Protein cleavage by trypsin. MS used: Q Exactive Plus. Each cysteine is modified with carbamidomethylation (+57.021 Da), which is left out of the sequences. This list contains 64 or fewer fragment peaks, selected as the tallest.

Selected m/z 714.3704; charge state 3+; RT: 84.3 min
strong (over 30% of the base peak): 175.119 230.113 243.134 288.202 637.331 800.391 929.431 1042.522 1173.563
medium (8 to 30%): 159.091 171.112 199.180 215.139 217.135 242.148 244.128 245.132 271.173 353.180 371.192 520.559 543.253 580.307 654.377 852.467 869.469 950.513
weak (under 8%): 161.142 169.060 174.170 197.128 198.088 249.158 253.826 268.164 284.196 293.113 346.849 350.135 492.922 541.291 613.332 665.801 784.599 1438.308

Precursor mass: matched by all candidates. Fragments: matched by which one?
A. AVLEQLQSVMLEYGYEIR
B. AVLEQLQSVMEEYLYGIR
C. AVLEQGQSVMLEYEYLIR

The answer is A. b and y ions matched: 13 for A, 9 for B and 5 for C.

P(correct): 99%
Peak identities: 171.112 [b2] | 175.119 [y1] | 215.139 [int. LE-CO] | 217.135 [int. ML-CO] | 242.148 [int. QL] | 243.134 [int. LE] | 245.132 [int. ML] | 271.173 [y2-NH3] | 284.196 [b3] | 288.202 [y2] | 293.113 [int. EY] | 350.135 [int. EYG] | 353.180 [int. LEQ-H2O] | 371.192 [int. LEQ] | 541.291 [b5] | 580.307 [y4] | 637.331 [y5] | 654.377 [b6] | 800.391 [y6] | 869.469 [b8] | 929.431 [y7] | 1042.522 [y8] | 1173.563 [y9]